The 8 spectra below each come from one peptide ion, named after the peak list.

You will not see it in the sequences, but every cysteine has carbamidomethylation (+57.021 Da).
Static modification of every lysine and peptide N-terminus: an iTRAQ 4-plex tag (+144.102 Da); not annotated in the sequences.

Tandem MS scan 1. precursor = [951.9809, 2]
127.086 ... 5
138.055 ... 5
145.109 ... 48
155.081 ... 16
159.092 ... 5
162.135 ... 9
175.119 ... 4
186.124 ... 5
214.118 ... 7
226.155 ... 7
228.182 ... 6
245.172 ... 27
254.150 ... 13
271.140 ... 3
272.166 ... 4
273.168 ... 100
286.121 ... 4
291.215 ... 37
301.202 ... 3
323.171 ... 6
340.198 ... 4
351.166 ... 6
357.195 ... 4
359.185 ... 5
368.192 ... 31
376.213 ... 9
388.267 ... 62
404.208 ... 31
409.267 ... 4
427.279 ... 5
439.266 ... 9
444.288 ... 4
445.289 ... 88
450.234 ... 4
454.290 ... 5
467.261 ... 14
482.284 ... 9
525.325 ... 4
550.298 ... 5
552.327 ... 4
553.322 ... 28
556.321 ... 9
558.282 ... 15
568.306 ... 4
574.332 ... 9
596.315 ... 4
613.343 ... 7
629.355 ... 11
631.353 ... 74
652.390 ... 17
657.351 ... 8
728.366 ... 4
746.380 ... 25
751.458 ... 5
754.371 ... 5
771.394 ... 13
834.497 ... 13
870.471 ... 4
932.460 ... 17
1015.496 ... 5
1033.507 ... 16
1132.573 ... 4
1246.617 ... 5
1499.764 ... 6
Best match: QMPGVNVTWDGEGPK
Probability correct: 99%
Share of listed intensity explained: 80%; Protein: Pyruvate dehydrogenase protein X component, mitochondrial (Pdhx, Q8BKZ9); Measured neutral mass: 1901.947 Da
Fragment matches:
127.086 ... 5 int PG-CO
138.055 ... 5 ?
145.109 ... 48 cleaved tag
155.081 ... 16 int PG
159.092 ... 5 W immonium
162.135 ... 9 ?
175.119 ... 4 ?
186.124 ... 5 int VN-CO
214.118 ... 7 int VN
226.155 ... 7 ?
228.182 ... 6 ?
245.172 ... 27 a1
254.150 ... 13 int PGV
271.140 ... 3 int GVN
272.166 ... 4 ?
273.168 ... 100 b1
286.121 ... 4 int MPG
291.215 ... 37 y1
301.202 ... 3 ?
323.171 ... 6 ?
340.198 ... 4 ?
351.166 ... 6 ?
357.195 ... 4 ?
359.185 ... 5 ?
368.192 ... 31 int PGVN
376.213 ... 9 a2
388.267 ... 62 y2
404.208 ... 31 b2
409.267 ... 4 ?
427.279 ... 5 y3-H2O
439.266 ... 9 ?
444.288 ... 4 ?
445.289 ... 88 y3
450.234 ... 4 ?
454.290 ... 5 ?
467.261 ... 14 int PGVNV
482.284 ... 9 ?
525.325 ... 4 ?
550.298 ... 5 ?
552.327 ... 4 ?
553.322 ... 28 ?
556.321 ... 9 y4-H2O
558.282 ... 15 b4
568.306 ... 4 int PGVNVT
574.332 ... 9 y4
596.315 ... 4 ?
613.343 ... 7 y5-H2O
629.355 ... 11 a5
631.353 ... 74 y5
652.390 ... 17 ?
657.351 ... 8 b5
728.366 ... 4 y6-H2O
746.380 ... 25 y6
751.458 ... 5 ?
754.371 ... 5 b6-NH3
771.394 ... 13 b6
834.497 ... 13 ?
870.471 ... 4 ?
932.460 ... 17 y7
1015.496 ... 5 y8-H2O
1033.507 ... 16 y8
1132.573 ... 4 y9
1246.617 ... 5 y10
1499.764 ... 6 y13

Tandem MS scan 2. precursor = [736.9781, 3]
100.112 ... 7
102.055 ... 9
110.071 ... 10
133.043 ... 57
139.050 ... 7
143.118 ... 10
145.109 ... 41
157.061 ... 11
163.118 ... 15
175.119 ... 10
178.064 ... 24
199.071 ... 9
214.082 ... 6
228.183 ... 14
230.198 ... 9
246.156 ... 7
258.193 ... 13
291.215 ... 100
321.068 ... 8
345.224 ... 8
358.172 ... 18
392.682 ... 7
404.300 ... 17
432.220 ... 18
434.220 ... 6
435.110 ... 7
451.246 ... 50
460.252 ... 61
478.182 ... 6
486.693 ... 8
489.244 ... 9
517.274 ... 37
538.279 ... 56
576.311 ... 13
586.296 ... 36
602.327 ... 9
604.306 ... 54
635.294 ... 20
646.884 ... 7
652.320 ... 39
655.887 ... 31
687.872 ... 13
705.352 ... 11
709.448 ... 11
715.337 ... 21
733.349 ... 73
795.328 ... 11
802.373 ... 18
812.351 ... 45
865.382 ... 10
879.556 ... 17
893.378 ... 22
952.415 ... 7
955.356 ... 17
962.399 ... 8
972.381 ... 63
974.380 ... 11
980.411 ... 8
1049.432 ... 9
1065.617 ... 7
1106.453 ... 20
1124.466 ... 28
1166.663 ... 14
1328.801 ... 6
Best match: LSDGSECSSGICCNSCK
Probability correct: 99%
Share of listed intensity explained: 74%; Protein: Disintegrin and metalloproteinase domain-containing protein 2 (Adam2, Q60718); Measured neutral mass: 2207.912 Da
Fragment matches:
100.112 ... 7 ?
102.055 ... 9 E immonium
110.071 ... 10 ?
133.043 ... 57 C(cam) immonium
139.050 ... 7 ?
143.118 ... 10 ?
145.109 ... 41 cleaved tag
157.061 ... 11 ?
163.118 ... 15 ?
175.119 ... 10 ?
178.064 ... 24 ?
199.071 ... 9 ?
214.082 ... 6 ?
228.183 ... 14 ?
230.198 ... 9 a1
246.156 ... 7 ?
258.193 ... 13 b1
291.215 ... 100 y1
321.068 ... 8 int CC
345.224 ... 8 b2
358.172 ... 18 ?
392.682 ... 7 ?
404.300 ... 17 ?
432.220 ... 18 ?
434.220 ... 6 y2-NH3
435.110 ... 7 int CCN
451.246 ... 50 y2
460.252 ... 61 b3
478.182 ... 6 y6-NH3^2
486.693 ... 8 y6^2
489.244 ... 9 ?
517.274 ... 37 b4
538.279 ... 56 y3
576.311 ... 13 a5
586.296 ... 36 b5-H2O
602.327 ... 9 ?
604.306 ... 54 b5
635.294 ... 20 y4-NH3
646.884 ... 7 ?
652.320 ... 39 y4
655.887 ... 31 ?
687.872 ... 13 ?
705.352 ... 11 a6
709.448 ... 11 ?
715.337 ... 21 b6-H2O
733.349 ... 73 b6
795.328 ... 11 y5-NH3
802.373 ... 18 ?
812.351 ... 45 y5
865.382 ... 10 a7
879.556 ... 17 ?
893.378 ... 22 b7
952.415 ... 7 a8
955.356 ... 17 y6-NH3
962.399 ... 8 b8-H2O
972.381 ... 63 y6
974.380 ... 11 ?
980.411 ... 8 b8
1049.432 ... 9 b9-H2O
1065.617 ... 7 ?
1106.453 ... 20 b10-H2O
1124.466 ... 28 b10
1166.663 ... 14 ?
1328.801 ... 6 ?

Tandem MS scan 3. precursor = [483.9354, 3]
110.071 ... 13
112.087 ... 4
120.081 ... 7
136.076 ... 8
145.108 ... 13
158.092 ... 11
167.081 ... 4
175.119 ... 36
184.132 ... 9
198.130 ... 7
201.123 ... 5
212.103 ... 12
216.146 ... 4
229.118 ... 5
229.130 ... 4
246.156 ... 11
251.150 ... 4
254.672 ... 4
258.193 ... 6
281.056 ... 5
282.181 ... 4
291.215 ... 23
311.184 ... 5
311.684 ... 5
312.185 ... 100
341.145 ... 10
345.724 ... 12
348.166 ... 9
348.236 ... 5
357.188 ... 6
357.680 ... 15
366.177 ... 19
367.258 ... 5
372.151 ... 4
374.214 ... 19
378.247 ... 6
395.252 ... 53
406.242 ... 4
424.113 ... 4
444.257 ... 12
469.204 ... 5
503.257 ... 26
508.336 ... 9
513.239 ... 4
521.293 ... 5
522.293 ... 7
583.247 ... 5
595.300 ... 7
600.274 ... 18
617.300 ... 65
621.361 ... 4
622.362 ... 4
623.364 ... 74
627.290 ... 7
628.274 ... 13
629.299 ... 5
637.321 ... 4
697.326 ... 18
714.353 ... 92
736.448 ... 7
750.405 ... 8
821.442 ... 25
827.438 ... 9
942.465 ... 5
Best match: IHIDLPNEQAR
Probability correct: 99%
Share of listed intensity explained: 76%; Protein: 26S proteasome regulatory subunit 10B (Psmc6, P62334); Measured neutral mass: 1448.784 Da
Fragment matches:
110.071 ... 13 H immonium
112.087 ... 4 R-NH3 immonium
120.081 ... 7 ?
136.076 ... 8 ?
145.108 ... 13 cleaved tag
158.092 ... 11 y1-NH3
167.081 ... 4 ?
175.119 ... 36 y1
184.132 ... 9 ?
198.130 ... 7 b2^2
201.123 ... 5 int ID-CO
212.103 ... 12 int PN
216.146 ... 4 ?
229.118 ... 5 int ID
229.130 ... 4 y2-NH3
246.156 ... 11 y2
251.150 ... 4 int HI
254.672 ... 4 b3^2
258.193 ... 6 b1
281.056 ... 5 ?
282.181 ... 4 ?
291.215 ... 23 ?
311.184 ... 5 ?
311.684 ... 5 ?
312.185 ... 100 b4^2
341.145 ... 10 int PNE
345.724 ... 12 ?
348.166 ... 9 ?
348.236 ... 5 ?
357.188 ... 6 y3-NH3
357.680 ... 15 y6^2
366.177 ... 19 int HID
367.258 ... 5 a2
372.151 ... 4 int NEQ
374.214 ... 19 y3
378.247 ... 6 ?
395.252 ... 53 b2
406.242 ... 4 ?
424.113 ... 4 ?
444.257 ... 12 ?
469.204 ... 5 int PNEQ
503.257 ... 26 y4
508.336 ... 9 b3
513.239 ... 4 ?
521.293 ... 5 ?
522.293 ... 7 ?
583.247 ... 5 ?
595.300 ... 7 ?
600.274 ... 18 y5-NH3
617.300 ... 65 y5
621.361 ... 4 ?
622.362 ... 4 ?
623.364 ... 74 b4
627.290 ... 7 ?
628.274 ... 13 ?
629.299 ... 5 ?
637.321 ... 4 ?
697.326 ... 18 y6-NH3
714.353 ... 92 y6
736.448 ... 7 b5
750.405 ... 8 ?
821.442 ... 25 ?
827.438 ... 9 y7
942.465 ... 5 y8

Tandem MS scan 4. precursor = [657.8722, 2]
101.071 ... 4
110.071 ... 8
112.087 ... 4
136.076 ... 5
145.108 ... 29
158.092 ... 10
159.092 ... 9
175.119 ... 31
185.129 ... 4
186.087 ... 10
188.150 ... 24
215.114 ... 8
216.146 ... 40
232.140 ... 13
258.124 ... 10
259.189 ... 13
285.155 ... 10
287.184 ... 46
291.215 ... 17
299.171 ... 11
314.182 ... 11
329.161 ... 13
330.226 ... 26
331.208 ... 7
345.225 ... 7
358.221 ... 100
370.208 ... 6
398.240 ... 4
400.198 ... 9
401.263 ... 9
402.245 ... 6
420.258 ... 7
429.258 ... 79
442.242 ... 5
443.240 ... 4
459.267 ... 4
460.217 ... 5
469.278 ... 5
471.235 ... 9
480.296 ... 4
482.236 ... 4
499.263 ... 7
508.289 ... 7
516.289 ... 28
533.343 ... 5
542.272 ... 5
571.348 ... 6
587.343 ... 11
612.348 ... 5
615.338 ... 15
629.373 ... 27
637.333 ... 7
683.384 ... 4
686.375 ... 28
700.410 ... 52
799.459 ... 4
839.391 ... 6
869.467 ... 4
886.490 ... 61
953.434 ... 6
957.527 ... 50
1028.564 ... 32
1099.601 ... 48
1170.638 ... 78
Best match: AAAAWALGQVGR
Probability correct: 99%
Share of listed intensity explained: 82%; Protein: Sperm-associated antigen 6 (Spag6, Q3V0U9); Measured neutral mass: 1313.730 Da
Fragment matches:
101.071 ... 4 Q immonium
110.071 ... 8 ?
112.087 ... 4 R-NH3 immonium
136.076 ... 5 ?
145.108 ... 29 cleaved tag
158.092 ... 10 y1-NH3
159.092 ... 9 W immonium
175.119 ... 31 y1
185.129 ... 4 int AL
186.087 ... 10 int GQ
188.150 ... 24 a1
215.114 ... 8 y2-NH3
216.146 ... 40 b1
232.140 ... 13 y2
258.124 ... 10 int AW
259.189 ... 13 a2
285.155 ... 10 int GQV
287.184 ... 46 b2
291.215 ... 17 ?
299.171 ... 11 int LGQ
314.182 ... 11 y3-NH3
329.161 ... 13 int AAW
330.226 ... 26 a3
331.208 ... 7 y3
345.225 ... 7 ?
358.221 ... 100 b3
370.208 ... 6 int ALGQ
398.240 ... 4 int LGQV
400.198 ... 9 int AAAW
401.263 ... 9 a4
402.245 ... 6 ?
420.258 ... 7 ?
429.258 ... 79 b4
442.242 ... 5 y4-NH3
443.240 ... 4 ?
459.267 ... 4 y4
460.217 ... 5 ?
469.278 ... 5 ?
471.235 ... 9 ?
480.296 ... 4 ?
482.236 ... 4 ?
499.263 ... 7 y5-NH3
508.289 ... 7 ?
516.289 ... 28 y5
533.343 ... 5 ?
542.272 ... 5 ?
571.348 ... 6 ?
587.343 ... 11 a5
612.348 ... 5 y6-NH3
615.338 ... 15 b5
629.373 ... 27 y6
637.333 ... 7 ?
683.384 ... 4 y7-NH3
686.375 ... 28 b6
700.410 ... 52 y7
799.459 ... 4 b7
839.391 ... 6 ?
869.467 ... 4 y8-NH3
886.490 ... 61 y8
953.434 ... 6 ?
957.527 ... 50 y9
1028.564 ... 32 y10
1099.601 ... 48 y11
1170.638 ... 78 ?

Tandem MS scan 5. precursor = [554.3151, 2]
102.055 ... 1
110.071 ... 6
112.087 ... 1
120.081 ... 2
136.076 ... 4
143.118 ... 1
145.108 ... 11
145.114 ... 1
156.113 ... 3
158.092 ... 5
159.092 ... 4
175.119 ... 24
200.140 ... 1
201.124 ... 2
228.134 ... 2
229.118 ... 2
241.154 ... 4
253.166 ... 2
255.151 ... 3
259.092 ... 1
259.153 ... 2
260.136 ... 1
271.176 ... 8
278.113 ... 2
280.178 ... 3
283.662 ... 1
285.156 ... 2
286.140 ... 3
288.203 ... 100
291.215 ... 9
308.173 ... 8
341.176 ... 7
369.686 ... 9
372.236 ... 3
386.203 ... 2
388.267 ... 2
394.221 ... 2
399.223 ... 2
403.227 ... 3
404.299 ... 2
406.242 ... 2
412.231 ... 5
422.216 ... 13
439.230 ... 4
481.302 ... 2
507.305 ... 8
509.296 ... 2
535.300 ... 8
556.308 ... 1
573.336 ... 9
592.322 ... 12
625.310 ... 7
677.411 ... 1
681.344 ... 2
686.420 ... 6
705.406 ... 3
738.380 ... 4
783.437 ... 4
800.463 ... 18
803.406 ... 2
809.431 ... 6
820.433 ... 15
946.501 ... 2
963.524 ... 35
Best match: YNLGLDLR
Probability correct: 99%
Share of listed intensity explained: 67%; Protein: Glutamate dehydrogenase 1, mitochondrial (Glud1, P26443); Measured neutral mass: 1106.616 Da
Fragment matches:
102.055 ... 1 ?
110.071 ... 6 ?
112.087 ... 1 R-NH3 immonium
120.081 ... 2 ?
136.076 ... 4 Y immonium
143.118 ... 1 ?
145.108 ... 11 cleaved tag
145.114 ... 1 ?
156.113 ... 3 ?
158.092 ... 5 y1-NH3
159.092 ... 4 ?
175.119 ... 24 y1
200.140 ... 1 int NL-CO
201.124 ... 2 int LD-CO
228.134 ... 2 int NL
229.118 ... 2 int LD
241.154 ... 4 ?
253.166 ... 2 ?
255.151 ... 3 ?
259.092 ... 1 ?
259.153 ... 2 ?
260.136 ... 1 ?
271.176 ... 8 y2-NH3
278.113 ... 2 ?
280.178 ... 3 a1
283.662 ... 1 ?
285.156 ... 2 int NLG
286.140 ... 3 int GLD
288.203 ... 100 y2
291.215 ... 9 ?
308.173 ... 8 b1
341.176 ... 7 ?
369.686 ... 9 ?
372.236 ... 3 ?
386.203 ... 2 y3-NH3
388.267 ... 2 ?
394.221 ... 2 a2
399.223 ... 2 int LGLD
403.227 ... 3 y3
404.299 ... 2 ?
406.242 ... 2 ?
412.231 ... 5 ?
422.216 ... 13 b2
439.230 ... 4 ?
481.302 ... 2 ?
507.305 ... 8 a3
509.296 ... 2 ?
535.300 ... 8 b3
556.308 ... 1 y5-NH3
573.336 ... 9 y5
592.322 ... 12 b4
625.310 ... 7 ?
677.411 ... 1 a5
681.344 ... 2 ?
686.420 ... 6 y6
705.406 ... 3 b5
738.380 ... 4 ?
783.437 ... 4 y7-NH3
800.463 ... 18 y7
803.406 ... 2 b6-NH3
809.431 ... 6 ?
820.433 ... 15 b6
946.501 ... 2 ?
963.524 ... 35 ?

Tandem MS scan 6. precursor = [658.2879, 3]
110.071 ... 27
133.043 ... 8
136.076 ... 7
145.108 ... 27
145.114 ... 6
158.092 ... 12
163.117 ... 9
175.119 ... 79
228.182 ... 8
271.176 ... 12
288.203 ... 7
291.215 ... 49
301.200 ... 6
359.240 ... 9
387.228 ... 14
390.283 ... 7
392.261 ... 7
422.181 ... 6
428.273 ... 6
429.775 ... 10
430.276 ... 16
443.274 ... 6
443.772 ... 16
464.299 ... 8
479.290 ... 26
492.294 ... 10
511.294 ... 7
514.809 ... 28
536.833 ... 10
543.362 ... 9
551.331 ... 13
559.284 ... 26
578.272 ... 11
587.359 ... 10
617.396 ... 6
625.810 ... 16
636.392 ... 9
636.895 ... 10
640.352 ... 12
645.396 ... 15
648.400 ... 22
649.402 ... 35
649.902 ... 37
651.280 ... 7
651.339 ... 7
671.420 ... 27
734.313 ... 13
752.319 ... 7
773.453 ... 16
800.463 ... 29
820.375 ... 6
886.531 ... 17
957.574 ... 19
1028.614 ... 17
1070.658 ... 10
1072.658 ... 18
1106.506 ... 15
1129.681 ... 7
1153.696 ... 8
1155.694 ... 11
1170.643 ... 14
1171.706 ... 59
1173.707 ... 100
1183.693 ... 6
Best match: MCSQTLCQNQGVCSR
Probability correct: 90%
Share of listed intensity explained: 16%; Protein: Hyaluronidase-5 (Hyal5, Q812F3); Measured neutral mass: 1971.842 Da
Fragment matches:
110.071 ... 27 ?
133.043 ... 8 C(cam) immonium
136.076 ... 7 ?
145.108 ... 27 cleaved tag
145.114 ... 6 ?
158.092 ... 12 y1-NH3
163.117 ... 9 ?
175.119 ... 79 y1
228.182 ... 8 ?
271.176 ... 12 ?
288.203 ... 7 ?
291.215 ... 49 ?
301.200 ... 6 ?
359.240 ... 9 ?
387.228 ... 14 ?
390.283 ... 7 ?
392.261 ... 7 ?
422.181 ... 6 y3
428.273 ... 6 ?
429.775 ... 10 ?
430.276 ... 16 ?
443.274 ... 6 ?
443.772 ... 16 ?
464.299 ... 8 ?
479.290 ... 26 ?
492.294 ... 10 ?
511.294 ... 7 ?
514.809 ... 28 ?
536.833 ... 10 ?
543.362 ... 9 ?
551.331 ... 13 ?
559.284 ... 26 ?
578.272 ... 11 y5
587.359 ... 10 ?
617.396 ... 6 ?
625.810 ... 16 ?
636.392 ... 9 ?
636.895 ... 10 ?
640.352 ... 12 ?
645.396 ... 15 ?
648.400 ... 22 ?
649.402 ... 35 ?
649.902 ... 37 ?
651.280 ... 7 ?
651.339 ... 7 ?
671.420 ... 27 ?
734.313 ... 13 b5-H2O
752.319 ... 7 b5
773.453 ... 16 ?
800.463 ... 29 ?
820.375 ... 6 y7
886.531 ... 17 ?
957.574 ... 19 ?
1028.614 ... 17 ?
1070.658 ... 10 ?
1072.658 ... 18 ?
1106.506 ... 15 ?
1129.681 ... 7 ?
1153.696 ... 8 ?
1155.694 ... 11 ?
1170.643 ... 14 ?
1171.706 ... 59 ?
1173.707 ... 100 ?
1183.693 ... 6 ?

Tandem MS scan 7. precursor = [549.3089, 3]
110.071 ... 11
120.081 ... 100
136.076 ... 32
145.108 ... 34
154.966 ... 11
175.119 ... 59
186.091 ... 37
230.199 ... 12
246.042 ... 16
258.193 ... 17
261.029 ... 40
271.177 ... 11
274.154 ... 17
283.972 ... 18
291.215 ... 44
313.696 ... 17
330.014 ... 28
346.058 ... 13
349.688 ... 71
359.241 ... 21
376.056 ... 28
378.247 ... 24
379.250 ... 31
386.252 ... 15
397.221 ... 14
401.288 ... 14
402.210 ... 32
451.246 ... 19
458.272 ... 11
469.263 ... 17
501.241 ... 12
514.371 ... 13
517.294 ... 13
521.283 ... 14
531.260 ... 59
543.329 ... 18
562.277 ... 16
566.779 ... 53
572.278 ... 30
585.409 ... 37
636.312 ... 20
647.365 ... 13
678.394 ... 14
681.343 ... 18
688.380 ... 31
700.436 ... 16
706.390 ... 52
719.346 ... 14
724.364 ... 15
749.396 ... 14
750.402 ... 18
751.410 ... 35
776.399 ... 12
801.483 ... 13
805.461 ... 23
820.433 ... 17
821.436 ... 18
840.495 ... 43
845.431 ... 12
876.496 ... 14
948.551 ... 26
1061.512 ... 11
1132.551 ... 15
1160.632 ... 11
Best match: GQRPDFTDAIILR
Probability correct: 99%
Share of listed intensity explained: 38%; Protein: Developmentally-regulated GTP-binding protein 2 (Drg2, Q9QXB9); Measured neutral mass: 1644.905 Da
Fragment matches:
110.071 ... 11 ?
120.081 ... 100 F immonium
136.076 ... 32 ?
145.108 ... 34 cleaved tag
154.966 ... 11 ?
175.119 ... 59 y1
186.091 ... 37 ?
230.199 ... 12 ?
246.042 ... 16 ?
258.193 ... 17 ?
261.029 ... 40 ?
271.177 ... 11 y2-NH3
274.154 ... 17 ?
283.972 ... 18 ?
291.215 ... 44 ?
313.696 ... 17 ?
330.014 ... 28 ?
346.058 ... 13 ?
349.688 ... 71 b5^2
359.241 ... 21 ?
376.056 ... 28 ?
378.247 ... 24 ?
379.250 ... 31 ?
386.252 ... 15 ?
397.221 ... 14 ?
401.288 ... 14 y3
402.210 ... 32 ?
451.246 ... 19 ?
458.272 ... 11 ?
469.263 ... 17 b3-NH3
501.241 ... 12 ?
514.371 ... 13 y4
517.294 ... 13 ?
521.283 ... 14 ?
531.260 ... 59 b8^2
543.329 ... 18 ?
562.277 ... 16 ?
566.779 ... 53 b9^2
572.278 ... 30 ?
585.409 ... 37 y5
636.312 ... 20 ?
647.365 ... 13 ?
678.394 ... 14 ?
681.343 ... 18 b5-NH3
688.380 ... 31 ?
700.436 ... 16 y6
706.390 ... 52 ?
719.346 ... 14 ?
724.364 ... 15 ?
749.396 ... 14 ?
750.402 ... 18 ?
751.410 ... 35 ?
776.399 ... 12 ?
801.483 ... 13 y7
805.461 ... 23 ?
820.433 ... 17 ?
821.436 ... 18 ?
840.495 ... 43 ?
845.431 ... 12 b6
876.496 ... 14 ?
948.551 ... 26 y8
1061.512 ... 11 b8
1132.551 ... 15 b9
1160.632 ... 11 y10

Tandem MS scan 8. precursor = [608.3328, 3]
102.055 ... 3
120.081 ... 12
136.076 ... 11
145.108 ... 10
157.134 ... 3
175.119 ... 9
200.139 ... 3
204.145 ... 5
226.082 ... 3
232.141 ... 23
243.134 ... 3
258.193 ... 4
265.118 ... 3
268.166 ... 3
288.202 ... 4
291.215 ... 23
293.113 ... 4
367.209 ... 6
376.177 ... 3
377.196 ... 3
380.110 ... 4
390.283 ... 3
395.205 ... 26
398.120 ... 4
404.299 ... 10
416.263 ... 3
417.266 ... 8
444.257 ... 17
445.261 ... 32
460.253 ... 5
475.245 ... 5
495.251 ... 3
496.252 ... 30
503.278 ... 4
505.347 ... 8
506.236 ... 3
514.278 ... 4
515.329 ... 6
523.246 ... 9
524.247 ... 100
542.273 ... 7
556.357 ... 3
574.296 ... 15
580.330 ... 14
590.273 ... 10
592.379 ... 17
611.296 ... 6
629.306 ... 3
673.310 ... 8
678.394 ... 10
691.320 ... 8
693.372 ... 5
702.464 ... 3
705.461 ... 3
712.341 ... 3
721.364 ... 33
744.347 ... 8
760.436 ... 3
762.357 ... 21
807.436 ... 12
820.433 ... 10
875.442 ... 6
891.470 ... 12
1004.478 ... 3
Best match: ACVDTALENLSTLK
Probability correct: 99%
Share of listed intensity explained: 23%; Protein: Fatty acid synthase (Fasn, P19096); Measured neutral mass: 1821.977 Da
Fragment matches:
102.055 ... 3 E immonium
120.081 ... 12 ?
136.076 ... 11 ?
145.108 ... 10 cleaved tag
157.134 ... 3 ?
175.119 ... 9 ?
200.139 ... 3 ?
204.145 ... 5 ?
226.082 ... 3 ?
232.141 ... 23 ?
243.134 ... 3 ?
258.193 ... 4 ?
265.118 ... 3 ?
268.166 ... 3 ?
288.202 ... 4 ?
291.215 ... 23 y1
293.113 ... 4 ?
367.209 ... 6 ?
376.177 ... 3 b2
377.196 ... 3 ?
380.110 ... 4 ?
390.283 ... 3 ?
395.205 ... 26 ?
398.120 ... 4 ?
404.299 ... 10 y2
416.263 ... 3 ?
417.266 ... 8 ?
444.257 ... 17 ?
445.261 ... 32 ?
460.253 ... 5 ?
475.245 ... 5 b3
495.251 ... 3 ?
496.252 ... 30 ?
503.278 ... 4 ?
505.347 ... 8 y3
506.236 ... 3 ?
514.278 ... 4 ?
515.329 ... 6 ?
523.246 ... 9 ?
524.247 ... 100 ?
542.273 ... 7 ?
556.357 ... 3 ?
574.296 ... 15 ?
580.330 ... 14 ?
590.273 ... 10 b4
592.379 ... 17 y4
611.296 ... 6 ?
629.306 ... 3 ?
673.310 ... 8 b5-H2O
678.394 ... 10 ?
691.320 ... 8 b5
693.372 ... 5 ?
702.464 ... 3 ?
705.461 ... 3 y5
712.341 ... 3 ?
721.364 ... 33 ?
744.347 ... 8 b6-H2O
760.436 ... 3 ?
762.357 ... 21 b6
807.436 ... 12 ?
820.433 ... 10 ?
875.442 ... 6 b7
891.470 ... 12 ?
1004.478 ... 3 b8

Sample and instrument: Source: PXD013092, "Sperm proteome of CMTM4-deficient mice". The sample was taken from Mus musculus. The sample: material: sperm; itraq mix: Cmtm4 knockout and wild type. Proteins were cut into peptides with trypsin. MS used: Q Exactive.